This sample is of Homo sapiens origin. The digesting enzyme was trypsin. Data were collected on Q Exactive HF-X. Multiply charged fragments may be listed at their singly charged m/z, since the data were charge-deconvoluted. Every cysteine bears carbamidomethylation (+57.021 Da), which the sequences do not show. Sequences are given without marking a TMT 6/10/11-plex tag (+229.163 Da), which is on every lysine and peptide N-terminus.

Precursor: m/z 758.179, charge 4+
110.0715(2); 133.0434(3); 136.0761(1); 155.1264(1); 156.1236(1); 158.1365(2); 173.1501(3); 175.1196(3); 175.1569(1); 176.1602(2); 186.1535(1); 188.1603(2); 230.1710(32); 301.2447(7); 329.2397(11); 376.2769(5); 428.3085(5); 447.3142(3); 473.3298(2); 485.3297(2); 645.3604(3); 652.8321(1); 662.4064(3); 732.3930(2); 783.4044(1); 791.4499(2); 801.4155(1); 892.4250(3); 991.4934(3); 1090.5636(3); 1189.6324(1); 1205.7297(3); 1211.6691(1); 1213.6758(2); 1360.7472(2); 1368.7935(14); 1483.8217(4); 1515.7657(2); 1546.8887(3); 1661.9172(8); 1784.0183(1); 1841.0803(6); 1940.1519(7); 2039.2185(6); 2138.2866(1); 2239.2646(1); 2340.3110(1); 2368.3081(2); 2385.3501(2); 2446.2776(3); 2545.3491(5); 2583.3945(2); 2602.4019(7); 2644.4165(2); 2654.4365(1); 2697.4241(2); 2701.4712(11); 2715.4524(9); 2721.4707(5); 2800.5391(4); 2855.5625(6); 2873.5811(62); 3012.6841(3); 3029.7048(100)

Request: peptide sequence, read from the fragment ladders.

At charge 4+, a precursor m/z of 758.179 gives a neutral mass of 3028.687 Da.

y ions, from the C-terminus, starting at water plus a proton (19.018):
y1 376.2769: +357.2591 = K(+229.16)
y2 447.3142: +71.0373 = A
y4 662.4064: +215.0922 = a gap that may be N + T, or Q + S (this step gives no order)
y5 791.4499: +129.0435 = E
y7 1205.7297: +414.2798 = a gap that may be G + K(+229.16) (this step gives no order)
y8 1368.7935: +163.0638 = Y
y9 1483.8217: +115.0282 = D
y10 1841.0803: +357.2586 = K(+229.16)
y11 1940.1519: +99.0716 = V
y12 2039.2185: +99.0666 = V
y13 2138.2866: +99.0681 = V
y15 2385.3501: +247.0635 = a gap that may be C(+57.02) + S (this step gives no order)
y17 2602.4019: +217.0518 = a gap that may be C(+57.02) + G (this step gives no order)
y18 2701.4712: +99.0693 = V
Gap from the last y ion to MH+: 328.22 = V with the terminal +229.16

Stepping through the b ions from the N-terminus, beginning from a proton (1.007):
b1 329.2397: +328.2324 = V with the terminal +229.16
b2 428.3085: +99.0688 = V
b3 485.3297: +57.0212 = G
b4 645.3604: +160.0307 = C(+57.02)
b5 732.3930: +87.0326 = S
b6 892.4250: +160.0320 = C(+57.02)
b7 991.4934: +99.0684 = V
b8 1090.5636: +99.0702 = V
b9 1189.6324: +99.0688 = V
b10 1546.8887: +357.2563 = K(+229.16)
b11 1661.9172: +115.0285 = D
b(n) 2239.2646: +577.3474 = an unassigned stretch
b(n) 2368.3081: +129.0435 = E
b(n) 2583.3945: +215.0864 = a gap that may be N + T, or Q + S (this step gives no order)
b(n) 2654.4365: +71.0420 = A
Final b -> MH+ less water: 357.25 = K(+229.16)

Together the steps give VVGCSCVVVKDY(414.2798 Da)E(215.0864 Da)AK, with each open stretch written as its mass.

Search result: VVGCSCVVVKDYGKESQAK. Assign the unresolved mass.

414.2798 Da is GK[TMT6plex], whose residues add up to 414.279.
215.0864 Da is SQ, whose residues add up to 215.091.
Its calculated mass is 3028.686 Da, and the precursor gives 3028.687.

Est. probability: 99%
Peaks accounted for: 376.2769: y(1), 447.3142: y(2), 662.4064: y(4), 791.4499: y(5), 1205.7297: y(7), 1368.7935: y(8), 1483.8217: y(9), 1841.0803: y(10), 1940.1519: y(11), 2039.2185: y(12), 2138.2866: y(13), 2385.3501: y(15), 2602.4019: y(17), 2701.4712: y(18), 329.2397: b(1), 428.3085: b(2), 485.3297: b(3), 645.3604: b(4), 732.3930: b(5), 892.4250: b(6), 991.4934: b(7), 1090.5636: b(8), 1189.6324: b(9), 1546.8887: b(10), 1661.9172: b(11), 2239.2646: b(14), 2368.3081: b(15), 2583.3945: b(17), 2654.4365: b(18), 301.2447: a(1), 2340.3110: a(15), 3029.7048: prec, 133.0434: imm C(cam), 136.0761: imm Y, 230.1710: tag ion